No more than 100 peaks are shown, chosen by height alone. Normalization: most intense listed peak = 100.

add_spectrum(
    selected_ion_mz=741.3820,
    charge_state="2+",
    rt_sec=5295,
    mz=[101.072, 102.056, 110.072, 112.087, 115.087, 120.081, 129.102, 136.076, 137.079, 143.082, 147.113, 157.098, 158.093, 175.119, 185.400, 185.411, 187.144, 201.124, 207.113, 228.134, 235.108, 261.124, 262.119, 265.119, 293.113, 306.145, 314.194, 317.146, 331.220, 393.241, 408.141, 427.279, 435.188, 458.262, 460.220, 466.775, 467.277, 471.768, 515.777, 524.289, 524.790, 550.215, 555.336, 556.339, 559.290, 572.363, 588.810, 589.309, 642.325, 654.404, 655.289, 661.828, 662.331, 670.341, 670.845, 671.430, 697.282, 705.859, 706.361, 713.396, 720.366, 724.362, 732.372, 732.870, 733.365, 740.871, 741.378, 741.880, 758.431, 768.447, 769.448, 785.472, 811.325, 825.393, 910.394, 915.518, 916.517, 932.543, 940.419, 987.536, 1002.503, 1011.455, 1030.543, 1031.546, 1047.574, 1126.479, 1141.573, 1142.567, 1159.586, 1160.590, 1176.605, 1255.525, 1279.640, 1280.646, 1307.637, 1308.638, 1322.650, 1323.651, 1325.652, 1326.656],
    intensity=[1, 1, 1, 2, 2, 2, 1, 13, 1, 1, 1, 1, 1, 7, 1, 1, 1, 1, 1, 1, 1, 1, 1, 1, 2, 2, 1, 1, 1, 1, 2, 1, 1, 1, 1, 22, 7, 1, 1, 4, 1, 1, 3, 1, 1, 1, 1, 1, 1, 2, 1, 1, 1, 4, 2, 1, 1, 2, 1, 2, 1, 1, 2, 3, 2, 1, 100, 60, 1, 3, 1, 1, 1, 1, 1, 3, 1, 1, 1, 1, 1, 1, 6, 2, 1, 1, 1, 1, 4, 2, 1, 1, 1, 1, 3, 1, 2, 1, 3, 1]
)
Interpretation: AAYEDFNVQLRR
Reliability: near certain, 99%
PTMs: none | Chemical formula: C65H100N20O20 | Calculated monoisotopic mass: 1480.7423 Da | Precursor mass error: +4.8 ppm | Share of listed intensity explained: 92% | Bond coverage: 10 of 11 | Protein's organism: Homo sapiens | Neutral mass: 1480.749 Da | Residues whose order the peaks leave open: Q9-L10
Interpreted peaks: y1 175.119 | y2 331.220 | y4 572.363 | y5 671.430 | y6 785.472 | y6^2 393.241 | y7 932.543 | y7^2 466.775 | y8 1047.574 | y8^2 524.289 | y9 1176.605 | y9^2 588.810 | y10^2 670.341 | y11^2 705.859 | b2 143.082 | b3 306.145 | b4 435.188 | b5 550.215 | b6 697.282 | b7 811.325 | b8 910.394 | b11 1307.637 | y1-NH3 158.093 | y2-NH3 314.194 | y3-NH3 427.279 | y4-NH3 555.336 | y5-NH3 654.404 | y6-NH3 768.447 | y7-NH3 915.518 | y7-NH3^2 458.262 | y8-NH3 1030.543 | y8-NH3^2 515.777 | y9-NH3 1159.586 | y10-NH3 1322.650 | y10-NH3^2 661.828 | a2 115.087 | a11 1279.640 | precursor-H2O^2 732.372 | precursor-NH3^2 732.870 | precursor^2 741.378 | int(AY-CO) 207.113 | int(VQ) 228.134 | int(AY) 235.108 | int(FN) 262.119 | int(YE-CO) 265.119 | int(YE) 293.113 | int(YED) 408.141 | imm. Q 101.072 | imm. E 102.056 | imm. R-NH3 112.087 | imm. F 120.081 | imm. Y 136.076 | imm. Y+i 137.079 | y7^2+i 467.277 | y8^2+i 524.790 | y4-NH3+i 556.339 | y9^2+i 589.309 | y10-NH3^2+i 662.331 | y10^2+i 670.845 | y11^2+i 706.361 | precursor-NH3^2+i 733.365 | precursor^2+i 741.880 | y6-NH3+i 769.448 | y7-NH3+i 916.517 | y8-NH3+i 1031.546 | y9-NH3+i 1160.590 | a11+i 1280.646 | b11+i 1308.638 | y10-NH3+i 1323.651

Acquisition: The origin of the sample is Homo sapiens. Conditions of this sample: material: stimulated saliva; extract: LysC and trypsin digest; method: nano-LC C18 reversed phase, Q Exactive HF, top12 DDA HCD. Protease: trypsin. The peptide ions were fragmented by HCD.